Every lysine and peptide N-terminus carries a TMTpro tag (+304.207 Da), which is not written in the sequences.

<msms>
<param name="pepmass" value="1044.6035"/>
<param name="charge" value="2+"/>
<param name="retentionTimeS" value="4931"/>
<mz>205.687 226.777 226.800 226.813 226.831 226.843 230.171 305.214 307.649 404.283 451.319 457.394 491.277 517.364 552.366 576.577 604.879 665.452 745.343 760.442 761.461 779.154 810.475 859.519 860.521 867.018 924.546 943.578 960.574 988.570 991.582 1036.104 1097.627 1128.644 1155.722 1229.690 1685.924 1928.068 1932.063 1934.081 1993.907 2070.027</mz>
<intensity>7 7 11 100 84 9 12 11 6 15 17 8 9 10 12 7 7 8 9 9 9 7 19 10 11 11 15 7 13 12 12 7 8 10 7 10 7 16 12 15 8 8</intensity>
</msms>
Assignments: 451.319: y1; 552.366: y2; 665.452: y3; 991.582: y5; 1128.644: y6; 1229.690: y7; 404.283: b1; 517.364: b2; 760.442: b4; 859.519: b5; 960.574: b6; 1097.627: b7; 1036.104: precursor-NH3++; 305.214: intact tag; 860.521: b5 isotope
Call: VLNEVTHYYLTK 0.99
Modifications: only the fixed ones; Chemical formula: C85[13C]14H156N18[15N]4O26; Calculated monoisotopic mass: 2087.1912 Da; Precursor mass error: +0.6 ppm; Share of listed intensity explained: 28%; Cleavages seen: 9 of 11; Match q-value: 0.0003; Precursor neutral mass: 2087.192 Da

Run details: Protease used: trypsin. Mass spectrometer: Orbitrap Fusion Lumos.